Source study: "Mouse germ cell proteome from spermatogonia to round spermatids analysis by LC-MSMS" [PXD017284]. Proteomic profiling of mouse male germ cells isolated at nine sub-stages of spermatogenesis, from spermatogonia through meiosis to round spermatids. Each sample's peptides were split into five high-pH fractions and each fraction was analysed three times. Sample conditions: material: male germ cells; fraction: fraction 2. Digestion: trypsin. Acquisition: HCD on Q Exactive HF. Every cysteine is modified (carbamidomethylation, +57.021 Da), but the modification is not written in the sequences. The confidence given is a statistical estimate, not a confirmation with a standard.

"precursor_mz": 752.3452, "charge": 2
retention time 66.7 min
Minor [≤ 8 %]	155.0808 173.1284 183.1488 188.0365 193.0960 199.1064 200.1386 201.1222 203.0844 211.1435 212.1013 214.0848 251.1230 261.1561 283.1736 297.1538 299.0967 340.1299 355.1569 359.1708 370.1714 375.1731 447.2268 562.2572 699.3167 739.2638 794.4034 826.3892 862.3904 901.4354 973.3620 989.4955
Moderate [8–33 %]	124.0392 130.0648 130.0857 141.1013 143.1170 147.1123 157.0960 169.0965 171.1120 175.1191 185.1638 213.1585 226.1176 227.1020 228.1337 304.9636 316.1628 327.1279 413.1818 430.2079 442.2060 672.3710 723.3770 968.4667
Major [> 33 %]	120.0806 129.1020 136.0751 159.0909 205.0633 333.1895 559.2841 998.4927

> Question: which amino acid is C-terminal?
The residue is lysine (K).

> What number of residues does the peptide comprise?
13 residues.

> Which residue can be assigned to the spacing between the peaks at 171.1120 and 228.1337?
With a residue mass of 57.0215, glycine (G) matches the gap of 57.0217.

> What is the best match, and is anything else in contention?
GIGMM(ox)PNDIPEWK
Estimated probability: 85%
Other possibilities: GIGM(ox)MPNDIPEWK, 15%

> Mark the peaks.
559.2841	y4
129.1020	y1-H2O
159.0909	immonium W
998.4927	y8
333.1895	y2
228.1337	b3
143.1170	a2
130.0857	y1-NH3
147.1123	y1
171.1120	b2
316.1628	y2-NH3
327.1279	PND internal
413.1818	PEW internal
672.3710	y5
901.4354	y7
359.1708	b4
200.1386	a3

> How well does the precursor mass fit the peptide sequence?
m/z calculated: 752.3522. Resulting error: -9.3 ppm.

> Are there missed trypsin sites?
None present.